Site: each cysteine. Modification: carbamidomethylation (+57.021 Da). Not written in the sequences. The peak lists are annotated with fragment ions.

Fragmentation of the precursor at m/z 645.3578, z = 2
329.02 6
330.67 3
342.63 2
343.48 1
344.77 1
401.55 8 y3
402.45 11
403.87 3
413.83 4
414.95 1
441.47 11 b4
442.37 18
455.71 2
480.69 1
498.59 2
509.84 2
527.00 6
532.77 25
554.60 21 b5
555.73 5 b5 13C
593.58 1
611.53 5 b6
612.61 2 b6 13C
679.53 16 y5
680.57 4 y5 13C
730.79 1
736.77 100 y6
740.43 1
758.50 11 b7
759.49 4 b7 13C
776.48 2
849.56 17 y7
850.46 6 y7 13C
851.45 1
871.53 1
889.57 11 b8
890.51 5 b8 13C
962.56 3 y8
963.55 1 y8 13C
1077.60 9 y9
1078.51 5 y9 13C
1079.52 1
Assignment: VIDLIGFMPER
Estimated probability: 99%
Close rivals: nothing close
Modified residues: none
Molecular formula: C59H96N14O16S
Precursor error: +12.5 ppm
Share of listed intensity explained: 72%
Bonds covered: 7 of 10
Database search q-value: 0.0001
Measured neutral mass: 1288.701 Da
Stretches of unproven order: V1-I2, P9-R11

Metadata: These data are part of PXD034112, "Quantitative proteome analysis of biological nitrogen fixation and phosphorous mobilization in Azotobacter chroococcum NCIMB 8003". Sample conditions: organism: Azotobacter chroococcum; strain: NCIMB 8003; material: cells. The proteins underwent trypsin digestion. Note that the data were acquired on Orbitrap Fusion with CID fragmentation. Fragment tolerance: 0.5 m/z.